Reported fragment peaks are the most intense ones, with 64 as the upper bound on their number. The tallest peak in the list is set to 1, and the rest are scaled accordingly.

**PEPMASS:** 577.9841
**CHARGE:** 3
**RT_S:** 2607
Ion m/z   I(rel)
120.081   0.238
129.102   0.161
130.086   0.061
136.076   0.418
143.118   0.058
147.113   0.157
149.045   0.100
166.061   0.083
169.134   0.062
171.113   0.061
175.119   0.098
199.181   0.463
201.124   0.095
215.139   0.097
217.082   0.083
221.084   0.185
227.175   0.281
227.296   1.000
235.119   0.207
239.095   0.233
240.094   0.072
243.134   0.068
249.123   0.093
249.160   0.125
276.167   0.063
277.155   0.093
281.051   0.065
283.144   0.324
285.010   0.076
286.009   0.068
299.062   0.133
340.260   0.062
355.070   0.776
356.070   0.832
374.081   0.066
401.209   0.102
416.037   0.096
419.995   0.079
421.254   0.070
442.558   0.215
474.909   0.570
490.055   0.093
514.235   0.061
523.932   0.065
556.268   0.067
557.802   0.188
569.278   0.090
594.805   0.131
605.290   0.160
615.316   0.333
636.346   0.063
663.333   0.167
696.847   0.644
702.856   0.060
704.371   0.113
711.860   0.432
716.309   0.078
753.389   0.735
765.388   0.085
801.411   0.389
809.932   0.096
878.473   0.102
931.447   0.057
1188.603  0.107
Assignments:
ion	m/z
imm Y	136.076
y1+	175.119
a2+	199.181
b2+	227.175
b3+	340.260
y8++	421.254
y11++	557.802
y12++	615.316
y13++	696.847
y14++	753.389
y15-NH3++	801.411
y15++	809.932
Potential peptides: {"LLIYDASN(deam)RATGIPAR": "85%"}
Modifications: deamidation on N8; Chemical formula: C76H126N22O24; Theoretical neutral mass: 1730.9315 Da; Bonds covered: 7 of 15; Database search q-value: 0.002; Stretches of unproven order: A6-N8, R9-A15

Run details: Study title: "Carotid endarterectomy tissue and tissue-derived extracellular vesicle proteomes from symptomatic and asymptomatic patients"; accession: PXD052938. Sample origin: Homo sapiens. For digestion, trypsin was used. MS2 spectra: HCD, acquired on Orbitrap Exploris 480.